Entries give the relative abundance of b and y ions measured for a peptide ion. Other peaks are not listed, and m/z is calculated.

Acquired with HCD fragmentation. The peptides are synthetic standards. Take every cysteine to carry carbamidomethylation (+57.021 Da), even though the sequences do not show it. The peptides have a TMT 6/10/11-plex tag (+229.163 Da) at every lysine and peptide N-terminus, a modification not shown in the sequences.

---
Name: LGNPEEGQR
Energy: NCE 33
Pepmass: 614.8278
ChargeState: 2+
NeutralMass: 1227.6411
Mz: [175.119, 343.254, 360.199, 400.276, 489.242, 514.319, 715.337, 740.414, 829.380, 869.457, 886.401, 926.478, 1054.537]
h: [789, 500, 889, 210, 679, 999, 480, 739, 110, 669, 779, 170, 310]
label: ["y1+", "b1+", "y3+", "b2+", "y4+", "b3+", "y6+", "b5+", "y7+", "b6+", "y8+", "b7+", "b8+"]

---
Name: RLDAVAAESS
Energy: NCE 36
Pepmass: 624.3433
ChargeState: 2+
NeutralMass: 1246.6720
Mz: [106.050, 193.082, 322.124, 386.271, 392.748, 428.266, 463.785, 528.306, 571.822, 614.382, 685.419, 784.488, 855.525, 926.562, 1055.605]
h: [100, 280, 20, 30, 170, 370, 500, 999, 380, 150, 60, 90, 150, 130, 120]
label: ["y1+", "y2+", "y3+", "b1+", "b5++", "b6++", "b7++", "b8++", "b9++", "b3+", "b4+", "b5+", "b6+", "b7+", "b8+"]

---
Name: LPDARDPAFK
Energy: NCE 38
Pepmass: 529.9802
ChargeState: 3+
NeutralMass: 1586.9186
Mz: [343.254, 346.221, 376.276, 391.740, 449.253, 517.303, 523.344, 533.298, 555.334, 594.381, 623.343, 626.371, 691.434, 806.461]
h: [240, 40, 110, 50, 260, 999, 130, 10, 509, 60, 110, 30, 260, 30]
label: ["b1+", "y4++", "y1+", "b5++", "b6++", "y7++", "y2+", "b8++", "b3+", "y3+", "y9++", "b4+", "y4+", "y5+"]

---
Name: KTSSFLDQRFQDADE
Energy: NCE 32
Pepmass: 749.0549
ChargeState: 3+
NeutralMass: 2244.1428
Mz: [148.060, 263.087, 294.218, 344.742, 388.258, 431.774, 505.308, 561.850, 577.210, 587.428, 619.363, 683.393, 724.278, 761.443, 880.380, 899.007, 956.520, 992.039, 1008.438, 1049.552, 1123.465, 1236.549, 1383.618, 1470.650]
h: [60, 90, 60, 50, 80, 110, 140, 120, 10, 30, 999, 60, 10, 30, 20, 20, 50, 20, 210, 40, 30, 20, 10, 10]
label: ["y1+", "y2+", "b1++", "b2++", "b3++", "b4++", "b5++", "b6++", "y5+", "b1+", "b7++", "b8++", "y6+", "b9++", "y7+", "b11++", "b12++", "b13++", "y8+", "b14++", "y9+", "y10+", "y11+", "y12+"]

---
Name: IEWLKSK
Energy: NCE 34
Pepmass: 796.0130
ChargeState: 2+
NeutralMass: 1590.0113
Mz: [343.254, 376.276, 463.308, 467.328, 472.297, 560.368, 564.863, 608.379, 624.889, 658.376, 771.460, 820.566, 933.650, 1119.729, 1128.718, 1215.750, 1248.772]
h: [999, 310, 410, 110, 729, 410, 110, 100, 300, 360, 290, 509, 310, 380, 160, 60, 380]
label: ["b1+", "y1+", "y2+", "y4++", "b2+", "y5++", "b5++", "b6++", "y6++", "b3+", "b4+", "y3+", "y4+", "y5+", "b5+", "b6+", "y6+"]

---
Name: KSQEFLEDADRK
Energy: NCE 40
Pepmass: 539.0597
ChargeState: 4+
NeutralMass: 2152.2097
Mz: [266.692, 294.218, 324.206, 337.734, 359.724, 376.276, 401.763, 417.238, 466.284, 481.759, 532.377, 538.301, 539.818, 587.428, 593.321, 596.361, 611.835, 660.882, 676.356, 718.395, 740.386, 753.914, 783.902, 811.427, 931.561]
h: [390, 60, 10, 40, 999, 180, 110, 200, 390, 20, 20, 40, 819, 20, 40, 190, 100, 150, 80, 460, 20, 20, 70, 80, 10]
label: ["y2++", "b1++", "y3++", "b2++", "y4++", "y1+", "b3++", "y5++", "b4++", "y6++", "y2+", "y7++", "b5++", "b1+", "b11+++", "b6++", "y8++", "b7++", "y9++", "b8++", "y10++", "b9++", "y11++", "b10++", "b4+"]

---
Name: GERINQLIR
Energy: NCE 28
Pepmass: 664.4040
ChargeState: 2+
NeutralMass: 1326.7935
Mz: [175.119, 288.203, 400.235, 416.234, 456.791, 464.264, 520.806, 521.312, 572.335, 577.348, 643.389, 756.473, 799.462, 912.574, 927.521, 1040.605, 1153.689]
h: [999, 70, 50, 130, 80, 120, 290, 100, 50, 170, 410, 140, 40, 70, 60, 150, 380]
label: ["y1+", "y2+", "b5++", "b2+", "y7++", "b6++", "b7++", "y8++", "b3+", "b8++", "y5+", "y6+", "b5+", "y7+", "b6+", "b7+", "b8+"]

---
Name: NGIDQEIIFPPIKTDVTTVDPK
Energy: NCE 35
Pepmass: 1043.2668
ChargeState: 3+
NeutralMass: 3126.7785
Mz: [344.213, 376.276, 401.235, 473.328, 514.319, 588.355, 629.346, 687.424, 757.404, 788.472, 886.447, 889.519, 935.059, 962.569, 988.588, 999.531, 1008.593, 1070.606, 1112.615, 1120.141, 1170.664, 1204.662, 1250.227, 1259.683, 1328.236]
h: [32, 147, 32, 999, 63, 32, 200, 11, 53, 21, 189, 21, 179, 42, 42, 179, 42, 116, 189, 32, 21, 32, 11, 189, 158]
label: ["b1+", "y1+", "b2+", "y2+", "b3+", "y3+", "b4+", "y4+", "b5+", "y5+", "b6+", "y6+", "y13++", "b13++", "y7+", "b7+", "y14++", "b15++", "b8+", "b16++", "b17++", "y9+", "y18++", "b9+", "b20++"]

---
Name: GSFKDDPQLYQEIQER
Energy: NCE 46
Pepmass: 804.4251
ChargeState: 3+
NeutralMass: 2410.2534
Mz: [175.119, 287.192, 304.162, 374.224, 432.220, 439.779, 483.238, 497.292, 521.292, 545.304, 554.806, 603.332, 667.361, 674.347, 723.903, 802.405, 805.435, 965.469, 993.577, 1019.526, 1078.553, 1108.604, 1303.664]
h: [959, 320, 160, 390, 150, 60, 20, 350, 180, 280, 999, 60, 160, 80, 30, 50, 150, 70, 20, 10, 40, 40, 170]
label: ["y1+", "b1+", "y2+", "b2+", "y3+", "b4++", "y7++", "b5++", "b3+", "y4+", "b6++", "b7++", "b8++", "y5+", "b9++", "y6+", "b10++", "y7+", "b5+", "y14++", "y8+", "b6+", "y10+"]

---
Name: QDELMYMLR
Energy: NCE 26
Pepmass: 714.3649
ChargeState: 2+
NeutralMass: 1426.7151
Mz: [175.119, 288.203, 358.229, 419.243, 473.256, 582.307, 602.298, 826.431, 846.423, 955.474, 1009.486, 1070.501, 1140.527, 1253.611]
h: [969, 70, 380, 110, 969, 130, 360, 370, 649, 999, 709, 509, 749, 579]
label: ["y1+", "y2+", "b1+", "y3+", "b2+", "y4+", "b3+", "y6+", "b5+", "y7+", "b6+", "y8+", "b7+", "b8+"]

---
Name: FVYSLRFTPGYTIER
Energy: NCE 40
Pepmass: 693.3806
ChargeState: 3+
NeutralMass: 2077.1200
Mz: [175.119, 304.162, 377.239, 417.246, 418.219, 476.307, 498.297, 518.293, 571.832, 620.328, 622.355, 639.370, 681.357, 699.393, 720.386, 726.402, 738.378, 780.924, 801.917, 831.448, 835.431, 839.486, 851.452, 887.990, 936.479, 952.511, 1083.547]
h: [999, 60, 330, 60, 60, 360, 140, 80, 20, 20, 90, 320, 60, 310, 40, 410, 210, 180, 40, 130, 699, 120, 90, 40, 150, 80, 260]
label: ["y1+", "y2+", "b1+", "y3+", "y7++", "b2+", "b6++", "y4+", "b7++", "y10++", "b8++", "b3+", "y5+", "b10++", "y12++", "b4+", "y6+", "b11++", "y13++", "b12++", "y7+", "b5+", "y14++", "b13++", "y8+", "b14++", "y9+"]

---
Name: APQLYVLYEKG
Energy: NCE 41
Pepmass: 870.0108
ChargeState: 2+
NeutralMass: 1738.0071
Mz: [301.207, 398.260, 433.297, 526.319, 562.340, 639.403, 725.403, 802.466, 838.487, 901.534, 937.556, 1014.619, 1100.619, 1177.682, 1213.703, 1306.724, 1438.814]
h: [999, 80, 370, 320, 210, 260, 260, 240, 220, 120, 90, 60, 60, 10, 30, 10, 30]
label: ["b1+", "b2+", "y2+", "b3+", "y3+", "b4+", "y4+", "b5+", "y5+", "b6+", "y6+", "b7+", "y7+", "b8+", "y8+", "b9+", "y10+"]